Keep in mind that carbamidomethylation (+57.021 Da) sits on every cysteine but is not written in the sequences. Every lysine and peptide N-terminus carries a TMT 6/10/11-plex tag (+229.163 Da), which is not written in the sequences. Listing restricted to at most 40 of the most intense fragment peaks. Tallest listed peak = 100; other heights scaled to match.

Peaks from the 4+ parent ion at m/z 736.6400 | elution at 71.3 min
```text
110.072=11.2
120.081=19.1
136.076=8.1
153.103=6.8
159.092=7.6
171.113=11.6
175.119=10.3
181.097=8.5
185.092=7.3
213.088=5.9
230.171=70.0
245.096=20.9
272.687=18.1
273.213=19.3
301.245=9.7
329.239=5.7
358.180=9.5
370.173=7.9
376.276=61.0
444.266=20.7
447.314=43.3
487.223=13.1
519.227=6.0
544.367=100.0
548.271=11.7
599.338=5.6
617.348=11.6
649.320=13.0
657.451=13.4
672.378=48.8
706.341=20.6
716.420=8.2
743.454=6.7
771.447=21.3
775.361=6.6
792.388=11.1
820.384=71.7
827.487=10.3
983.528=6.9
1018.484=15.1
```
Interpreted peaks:
immonium W	159.092
internal IG	171.113
internal PS	185.092
cleaved tag	230.171
internal PM(+15.99)	245.096
y3++	272.687
internal PM(+15.99)L	358.180
internal TGNP	370.173
y1+	376.276
y2+	447.314
internal PM(+15.99)LE	487.223
y3+	544.367
b3+	548.271
b4+	649.320
y4+	657.451
b5+	706.341
a6+	792.388
b6+	820.384
b8+	1018.484
Best match: CSATGNPTPM(+15.99)LEWIGGPSGQLPAK (prob. 90%)
Modifications: oxidation on M10 | Molecular formula: C123[13C]8H209N31[15N]2O39S2 | Explained intensity: 67% | Bond coverage: 9 of 23 | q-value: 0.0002 | Species: Mus musculus

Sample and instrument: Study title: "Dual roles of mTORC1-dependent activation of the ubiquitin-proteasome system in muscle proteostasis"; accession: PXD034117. Derived from Mus musculus. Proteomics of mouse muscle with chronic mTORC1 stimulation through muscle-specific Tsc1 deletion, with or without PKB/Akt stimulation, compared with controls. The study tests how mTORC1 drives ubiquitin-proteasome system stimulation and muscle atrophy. The sample: material: skeletal muscle. Protease for the digest: trypsin. The instrument was Q Exactive HF.